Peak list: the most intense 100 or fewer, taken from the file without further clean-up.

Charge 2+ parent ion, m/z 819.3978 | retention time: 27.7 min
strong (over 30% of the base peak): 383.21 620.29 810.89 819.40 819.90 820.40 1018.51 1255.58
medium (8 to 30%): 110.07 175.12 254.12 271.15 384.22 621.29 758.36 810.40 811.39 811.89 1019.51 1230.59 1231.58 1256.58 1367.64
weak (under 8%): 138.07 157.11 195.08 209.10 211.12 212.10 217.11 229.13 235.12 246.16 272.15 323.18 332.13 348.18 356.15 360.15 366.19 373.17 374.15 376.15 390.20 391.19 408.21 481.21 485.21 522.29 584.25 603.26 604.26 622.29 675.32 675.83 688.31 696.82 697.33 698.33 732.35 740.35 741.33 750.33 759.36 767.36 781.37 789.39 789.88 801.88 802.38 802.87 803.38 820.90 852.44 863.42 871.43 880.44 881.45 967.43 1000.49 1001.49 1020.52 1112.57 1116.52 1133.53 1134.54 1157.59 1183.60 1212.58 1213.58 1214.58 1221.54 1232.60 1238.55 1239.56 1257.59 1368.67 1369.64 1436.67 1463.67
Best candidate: NRHPDFLPYDHAR
Reliability: 99%
PTMs: none
Precursor error: -2.9 ppm
Share of listed intensity explained: 91%
Bond coverage: 9 of 12
Observed mass: 1636.781 Da
Residues whose order the peaks leave open: N1-R2, P8-D10
Peak annotations:
imm. H	110.07
y1-H2O+	157.11
y1+	175.12
int. HA	209.10
y2-NH3+	229.13
int. HP	235.12
y2+	246.16
b2-NH3+	254.12
b2+	271.15
b2+ isotope	272.15
int. PDF	360.15
y3-NH3+	366.19
int. PYD	376.15
y3+	383.21
y3+ isotope	384.22
b3-H2O+	390.20
b3-NH3+	391.19
b3+	408.21
y4-NH3+	481.21
int. PYDHA	584.25
b5-NH3+	603.26
b5+	620.29
b5+ isotope	621.29
b5+ 2nd isotope	622.29
y11-H2O++	675.32
y11-H2O++ isotope	675.83
b11-NH3++	688.31
b11++	696.82
b12++	732.35
y6-NH3+	741.33
b6-NH3+	750.33
y6+	758.36
y6+ isotope	759.36
b6+	767.36
prec-H2O++	810.40
prec-NH3++	810.89
prec-NH3++ isotope	811.39
prec-NH3++ 2nd isotope	811.89
prec++	819.40
prec++ isotope	819.90
prec++ 2nd isotope	820.40
prec++ 3rd isotope	820.90
b7-NH3+	863.42
y7+	871.43
b7+	880.44
b7+ isotope	881.45
y8-H2O+	1000.49
y8-NH3+	1001.49
y8+	1018.51
y8+ isotope	1019.51
y8+ 2nd isotope	1020.52
y9-NH3+	1116.52
y9+	1133.53
y9+ isotope	1134.54
y10-H2O+	1212.58
y10-H2O+ isotope	1213.58
y10-H2O+ 2nd isotope	1214.58
y10+	1230.59
y10+ isotope	1231.58
y10+ 2nd isotope	1232.60
b10-NH3+	1238.55
b10-NH3+ isotope	1239.56
b10+	1255.58
b10+ isotope	1256.58
b10+ 2nd isotope	1257.59
y11+	1367.64
b12+	1463.67

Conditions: Taxonomy: Homo sapiens. Digestion protease: trypsin. Fragment ions were generated by HCD.